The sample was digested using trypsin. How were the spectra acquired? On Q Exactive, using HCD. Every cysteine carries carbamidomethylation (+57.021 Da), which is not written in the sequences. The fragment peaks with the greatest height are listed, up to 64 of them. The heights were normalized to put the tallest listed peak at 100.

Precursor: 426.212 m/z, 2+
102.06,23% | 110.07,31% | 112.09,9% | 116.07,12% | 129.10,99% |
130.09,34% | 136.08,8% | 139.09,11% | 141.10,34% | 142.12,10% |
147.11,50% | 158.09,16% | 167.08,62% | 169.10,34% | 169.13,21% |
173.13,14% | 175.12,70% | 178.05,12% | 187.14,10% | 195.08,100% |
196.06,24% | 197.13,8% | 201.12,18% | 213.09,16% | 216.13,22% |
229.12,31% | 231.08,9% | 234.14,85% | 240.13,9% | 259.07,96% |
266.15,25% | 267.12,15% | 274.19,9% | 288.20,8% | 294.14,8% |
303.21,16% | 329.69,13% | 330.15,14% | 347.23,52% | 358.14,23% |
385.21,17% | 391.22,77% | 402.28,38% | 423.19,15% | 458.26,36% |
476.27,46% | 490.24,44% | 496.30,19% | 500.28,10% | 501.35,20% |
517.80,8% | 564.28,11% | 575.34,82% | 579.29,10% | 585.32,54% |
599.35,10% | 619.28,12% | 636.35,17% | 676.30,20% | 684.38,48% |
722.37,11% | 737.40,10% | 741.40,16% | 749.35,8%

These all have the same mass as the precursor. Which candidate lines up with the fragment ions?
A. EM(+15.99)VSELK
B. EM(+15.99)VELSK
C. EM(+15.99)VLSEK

(B)
Ion types: b and y; matched: 4 for A, 6 for B and 4 for C.

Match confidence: 99%
Fragment ions: 129.10 = y1-H2O, 259.07 = b2-H2O, 234.14 = y2, 575.34 = y5, 347.23 = y3, 147.11 = y1, 476.27 = y4, 458.26 = y4-H2O, 130.09 = y1-NH3, 358.14 = b3-H2O, 102.06 = a1, 216.13 = y2-H2O, 213.09 = b2-CH4SO, 722.37 = y6